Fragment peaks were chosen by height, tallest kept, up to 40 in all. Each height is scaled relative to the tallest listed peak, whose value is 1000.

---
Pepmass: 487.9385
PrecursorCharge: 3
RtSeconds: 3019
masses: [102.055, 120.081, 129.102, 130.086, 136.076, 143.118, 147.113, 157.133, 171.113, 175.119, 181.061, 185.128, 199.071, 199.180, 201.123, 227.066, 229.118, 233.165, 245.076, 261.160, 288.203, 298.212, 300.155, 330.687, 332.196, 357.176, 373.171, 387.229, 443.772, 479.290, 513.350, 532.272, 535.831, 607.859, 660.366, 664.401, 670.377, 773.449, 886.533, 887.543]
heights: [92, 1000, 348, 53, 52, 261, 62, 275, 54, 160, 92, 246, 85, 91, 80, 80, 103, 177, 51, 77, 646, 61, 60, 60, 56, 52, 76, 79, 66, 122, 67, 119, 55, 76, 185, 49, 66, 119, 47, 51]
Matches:
#1 EDFLALLKEDIR | confident
Mods: none
Formula: C66H108N16O21
Theoretical neutral mass: 1460.7875 Da
Explained intensity: 74%
From protein: Threonine--tRNA ligase (thrS, C7G5W0)
Organism: Roseburia intestinalis
Order not shown by the fragments: E1-D2, E9-D10
Assigned peaks:
* 102.055 = a1
* 120.081 = immonium F
* 157.133 = internal-LA-28
* 175.119 = y1
* 185.128 = internal-LA
* 201.123 = internal-DI-28
* 227.066 = b2-18
* 229.118 = internal-DI
* 233.165 = internal-FL-28
* 245.076 = b2
* 261.160 = internal-FL
* 288.203 = y2
* 298.212 = internal-LAL
* 330.687 = y5^2
* 332.196 = internal-FLA
* 373.171 = internal-KED
* 387.229 = y6^2
* 443.772 = y7^2
* 479.290 = y8^2
* 532.272 = y4
* 535.831 = y9^2
* 660.366 = y5
* 773.449 = y6
* 886.533 = y7
* 887.543 = y7 13C

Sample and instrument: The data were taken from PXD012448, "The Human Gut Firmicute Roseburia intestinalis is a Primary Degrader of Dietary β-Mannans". Source organism: Roseburia intestinalis L1-82. The sample: strain: L1-82; genome: PRJNA30005; medium: YCFA with 0.5% glucose; time: mid-exponential phase. Digestion enzyme: trypsin. MS instrument: Q Exactive | fragmentation: HCD.